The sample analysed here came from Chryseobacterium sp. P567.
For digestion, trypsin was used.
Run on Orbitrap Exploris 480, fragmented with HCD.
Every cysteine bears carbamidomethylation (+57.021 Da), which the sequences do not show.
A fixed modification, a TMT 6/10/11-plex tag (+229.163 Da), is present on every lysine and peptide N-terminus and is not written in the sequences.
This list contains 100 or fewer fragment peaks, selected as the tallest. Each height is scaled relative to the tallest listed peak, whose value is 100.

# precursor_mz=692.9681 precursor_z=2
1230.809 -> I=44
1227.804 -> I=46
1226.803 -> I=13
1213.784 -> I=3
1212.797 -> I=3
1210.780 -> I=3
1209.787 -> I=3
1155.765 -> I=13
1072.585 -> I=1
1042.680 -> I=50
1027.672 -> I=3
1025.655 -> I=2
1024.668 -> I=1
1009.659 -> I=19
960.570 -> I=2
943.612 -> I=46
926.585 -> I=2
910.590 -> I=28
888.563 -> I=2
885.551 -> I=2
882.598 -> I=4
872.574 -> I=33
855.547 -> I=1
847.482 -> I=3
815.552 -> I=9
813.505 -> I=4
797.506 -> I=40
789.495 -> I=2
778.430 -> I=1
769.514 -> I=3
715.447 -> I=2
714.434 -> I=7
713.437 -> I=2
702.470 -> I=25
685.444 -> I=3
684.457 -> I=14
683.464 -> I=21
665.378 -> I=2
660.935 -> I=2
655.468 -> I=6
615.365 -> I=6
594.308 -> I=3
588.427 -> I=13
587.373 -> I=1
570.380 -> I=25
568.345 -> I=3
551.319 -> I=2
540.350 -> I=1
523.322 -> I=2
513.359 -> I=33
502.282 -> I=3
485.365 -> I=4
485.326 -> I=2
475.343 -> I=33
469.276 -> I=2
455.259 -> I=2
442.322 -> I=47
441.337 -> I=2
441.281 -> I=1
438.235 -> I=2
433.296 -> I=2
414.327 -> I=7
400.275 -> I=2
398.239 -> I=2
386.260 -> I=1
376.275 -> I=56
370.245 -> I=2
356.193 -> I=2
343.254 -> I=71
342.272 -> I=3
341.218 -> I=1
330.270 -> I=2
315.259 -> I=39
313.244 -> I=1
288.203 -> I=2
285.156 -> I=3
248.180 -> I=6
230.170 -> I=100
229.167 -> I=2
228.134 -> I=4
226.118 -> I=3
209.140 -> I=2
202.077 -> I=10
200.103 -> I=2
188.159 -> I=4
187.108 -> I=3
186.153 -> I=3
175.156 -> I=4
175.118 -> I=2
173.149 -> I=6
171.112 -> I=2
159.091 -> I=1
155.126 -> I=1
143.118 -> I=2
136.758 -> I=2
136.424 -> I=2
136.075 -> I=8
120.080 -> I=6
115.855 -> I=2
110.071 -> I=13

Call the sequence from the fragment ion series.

The precursor has m/z 692.9681 and charge 2+, which gives a neutral mass of 1383.922 Da.

For the y series, read from the C-terminus and start from water plus a proton (19.018):
y1 376.275: +357.257 = K(+229.16)
y2 475.343: +99.068 = V
y3 588.427: +113.084 = L/I
y4 702.470: +114.043 = N
y5 815.552: +113.082 = L/I
y6 872.574: +57.022 = G
y7 943.612: +71.038 = A
y8 1042.680: +99.068 = V
How far from the last y ion to MH+? 342.25 = L/I with the terminal +229.16

b-ion series, N-terminus onward, starting at 1.007 (a proton):
b1 343.254: +342.247 = L/I with the terminal +229.16
b2 442.322: +99.068 = V
b3 513.359: +71.037 = A
b4 570.380: +57.021 = G
b5 683.464: +113.084 = L/I
b6 797.506: +114.042 = N
b7 910.590: +113.084 = L/I
b8 1009.659: +99.069 = V
Last b ion to whole peptide (MH+, less water): 357.26 = K(+229.16)

IVAGLNIVK is the matched peptide, and its calculated mass is 1383.922 Da. The steps do not tell L from I, so the letters chosen there are not shown by the ladders.

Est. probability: 0.99
Peak labels: internal VA-CO = 143.12; internal VA = 171.11; internal LN = 228.13; cleaved tag = 230.17; internal GLN = 285.16; a1 = 315.26; internal LNI = 341.22; b1 = 343.25; internal AGLN = 356.19; y1 = 376.28; internal GLNI = 398.24; a2 = 414.33; b2 = 442.32; y2 = 475.34; a3 = 485.37; b3 = 513.36; b4 = 570.38; y3 = 588.43; a5 = 655.47; b5 = 683.46; parent-NH3^2 = 684.46; y4-NH3 = 685.44; y4 = 702.47; a6 = 769.51; b6 = 797.51; y5 = 815.55; y6-NH3 = 855.55; y6 = 872.57; a7 = 882.60; b7 = 910.59; y7-NH3 = 926.59; y7 = 943.61; b8 = 1009.66; y8-NH3 = 1025.66; y8 = 1042.68